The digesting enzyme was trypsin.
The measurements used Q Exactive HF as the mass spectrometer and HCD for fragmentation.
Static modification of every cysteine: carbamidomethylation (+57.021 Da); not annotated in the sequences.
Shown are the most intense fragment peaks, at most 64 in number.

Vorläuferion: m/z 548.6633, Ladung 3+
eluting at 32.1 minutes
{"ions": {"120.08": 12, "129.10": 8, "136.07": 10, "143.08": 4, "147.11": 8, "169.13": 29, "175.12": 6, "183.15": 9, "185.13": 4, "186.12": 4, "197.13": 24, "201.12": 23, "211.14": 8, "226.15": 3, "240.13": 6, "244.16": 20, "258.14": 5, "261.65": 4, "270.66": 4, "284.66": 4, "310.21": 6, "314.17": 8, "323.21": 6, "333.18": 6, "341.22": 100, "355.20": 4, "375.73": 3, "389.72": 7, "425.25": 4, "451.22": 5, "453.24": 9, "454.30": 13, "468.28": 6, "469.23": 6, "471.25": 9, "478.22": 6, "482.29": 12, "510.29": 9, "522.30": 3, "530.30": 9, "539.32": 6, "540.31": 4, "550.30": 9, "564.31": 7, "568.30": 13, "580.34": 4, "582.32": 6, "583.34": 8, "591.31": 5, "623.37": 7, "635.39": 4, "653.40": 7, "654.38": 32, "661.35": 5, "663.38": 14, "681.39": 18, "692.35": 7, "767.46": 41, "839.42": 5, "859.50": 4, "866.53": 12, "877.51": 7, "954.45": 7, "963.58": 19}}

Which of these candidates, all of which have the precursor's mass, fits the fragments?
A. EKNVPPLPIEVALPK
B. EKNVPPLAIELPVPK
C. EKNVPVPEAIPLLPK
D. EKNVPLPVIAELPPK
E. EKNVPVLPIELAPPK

D. Matched b and y fragment ions: 9 for A, 10 for B, 6 for C, 17 for D and 10 for E.

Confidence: 0.99
What each peak is: 129.10: y1-H2O; 147.11: y1; 169.13: internal VP-CO; 183.15: internal PL-CO; 185.13: internal IA; 197.13: internal VP; 211.14: internal PL; 226.15: y2-H2O; 240.13: b2-H2O; 244.16: y2; 258.14: b2; 284.66: b5++; 310.21: internal VPL; 314.17: internal IAE; 323.21: y3-H2O; 341.22: y3; 389.72: b7++; 425.25: y8-NH3++; 453.24: b4-H2O; 454.30: y4; 471.25: b4; 482.29: y9++; 510.29: internal PVIAE; 540.31: a5; 550.30: b5-H2O; 568.30: b5; 583.34: y5; 623.37: internal PVIAEL; 653.40: a6; 654.38: y6; 663.38: b6-H2O; 681.39: b6; 767.46: y7; 859.50: b8-H2O; 866.53: y8; 877.51: b8; 963.58: y9